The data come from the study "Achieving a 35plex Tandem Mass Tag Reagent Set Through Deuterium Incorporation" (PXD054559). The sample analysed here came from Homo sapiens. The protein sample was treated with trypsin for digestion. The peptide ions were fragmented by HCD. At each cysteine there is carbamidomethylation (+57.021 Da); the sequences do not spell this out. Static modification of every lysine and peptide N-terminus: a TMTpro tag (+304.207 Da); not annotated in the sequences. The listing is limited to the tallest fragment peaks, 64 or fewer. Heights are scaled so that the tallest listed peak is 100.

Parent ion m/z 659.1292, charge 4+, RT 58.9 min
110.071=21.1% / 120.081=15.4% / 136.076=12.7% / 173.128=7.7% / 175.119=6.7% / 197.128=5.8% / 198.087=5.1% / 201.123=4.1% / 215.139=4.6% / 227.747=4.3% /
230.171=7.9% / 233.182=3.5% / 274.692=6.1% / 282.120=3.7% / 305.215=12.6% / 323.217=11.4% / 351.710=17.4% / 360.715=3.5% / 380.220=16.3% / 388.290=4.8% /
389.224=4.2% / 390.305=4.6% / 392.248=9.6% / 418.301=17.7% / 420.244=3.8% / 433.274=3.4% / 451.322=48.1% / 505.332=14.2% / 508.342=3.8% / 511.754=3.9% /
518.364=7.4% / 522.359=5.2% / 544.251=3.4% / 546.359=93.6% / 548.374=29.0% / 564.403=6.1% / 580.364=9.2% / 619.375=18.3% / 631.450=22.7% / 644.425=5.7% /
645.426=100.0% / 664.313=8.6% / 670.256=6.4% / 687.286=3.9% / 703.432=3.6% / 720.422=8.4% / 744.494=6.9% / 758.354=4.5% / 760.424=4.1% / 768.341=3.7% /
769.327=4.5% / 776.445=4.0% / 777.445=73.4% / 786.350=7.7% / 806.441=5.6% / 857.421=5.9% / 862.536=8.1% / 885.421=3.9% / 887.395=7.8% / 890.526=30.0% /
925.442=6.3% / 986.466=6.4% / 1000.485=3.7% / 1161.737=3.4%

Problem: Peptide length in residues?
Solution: Peptide length = 19 residues.

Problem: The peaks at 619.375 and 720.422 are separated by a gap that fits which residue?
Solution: Gap: 101.047 | Match: threonine (T) | Residue mass: 101.048

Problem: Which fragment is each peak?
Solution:
| m/z | ion |
|---|---|
| 451.32 | y1 |
| 548.37 | y2 |
| 274.69 | y2^2+ |
| 645.43 | y3 |
| 323.22 | y3^2+ |
| 744.49 | y4 |
| 392.25 | b1 |
| 505.33 | b2 |
| 619.38 | b3 |
| 720.42 | b4 |
| 777.45 | b5 |
| 890.53 | b6 |
| 760.42 | b5-NH3 |
| 862.54 | a6 |
| 173.13 | TV-CO internal |
| 197.13 | VP internal |
| 201.12 | TV internal |
| 215.14 | IT internal |
| 282.12 | GSH internal |
| 110.07 | immonium H |
| 136.08 | immonium Y |
| 305.22 | cleaved tag |

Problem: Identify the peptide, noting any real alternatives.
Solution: SLNTGIITVQNYGSHVPPK [high, 99%]

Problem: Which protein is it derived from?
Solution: Disintegrin and metalloproteinase domain-containing protein 10 (ADAM10, O14672), residues 357 to 375.

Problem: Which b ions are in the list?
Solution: b1, b2, b3, b4, b5 and b6.

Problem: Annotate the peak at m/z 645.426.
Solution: Ion: y3. m/z: 645.426. Corresponds to the last 3 residues (PPK), charge 1+.